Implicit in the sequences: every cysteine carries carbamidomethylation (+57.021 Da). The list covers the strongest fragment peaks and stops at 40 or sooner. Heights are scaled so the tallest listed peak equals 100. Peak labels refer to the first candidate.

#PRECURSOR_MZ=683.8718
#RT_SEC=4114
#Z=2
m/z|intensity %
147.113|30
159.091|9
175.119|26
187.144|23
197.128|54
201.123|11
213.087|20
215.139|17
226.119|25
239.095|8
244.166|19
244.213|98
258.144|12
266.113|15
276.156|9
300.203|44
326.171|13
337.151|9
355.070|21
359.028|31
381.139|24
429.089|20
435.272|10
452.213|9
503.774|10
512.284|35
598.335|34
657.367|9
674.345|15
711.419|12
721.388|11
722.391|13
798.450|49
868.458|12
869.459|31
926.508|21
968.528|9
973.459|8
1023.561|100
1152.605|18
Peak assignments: y(1) = 175.119, y(3) = 435.272, y(4) = 598.335, y(5) = 711.419, y(6) = 798.450, y(7) = 926.508, y(8) = 1023.561, y(8) 2+ = 512.284, y(9) = 1152.605, b(2) = 215.139, y(8)-NH3 2+ = 503.774, b(2)-H2O = 197.128, b(3)-H2O = 326.171, a(2) = 187.144, int(SI) = 201.123, int(PQ) = 226.119
Likeliest peptide: LTEPQSIYFLR (0.99)
Modifications: none
Formula: C64H99N15O18
Share of listed intensity explained: 48%
Bond coverage: 8 of 10
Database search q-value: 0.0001
Protein match: Serine/threonine-protein phosphatase (EHI_004570, C4LYR7)
Protein's organism: Entamoeba histolytica

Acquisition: Species sampled: Entamoeba histolytica HM-1:IMSS. Recorded for this sample: strain: HM-1:IMSS; material: trophozoites; genotype: empty vector (pEhEx-HA mock); treatment: DSP crosslinking; medium: BIS medium; extract: anti-HA co-immunoprecipitation eluate. Proteins were proteolysed with trypsin. Instrument used: Orbitrap Fusion Lumos.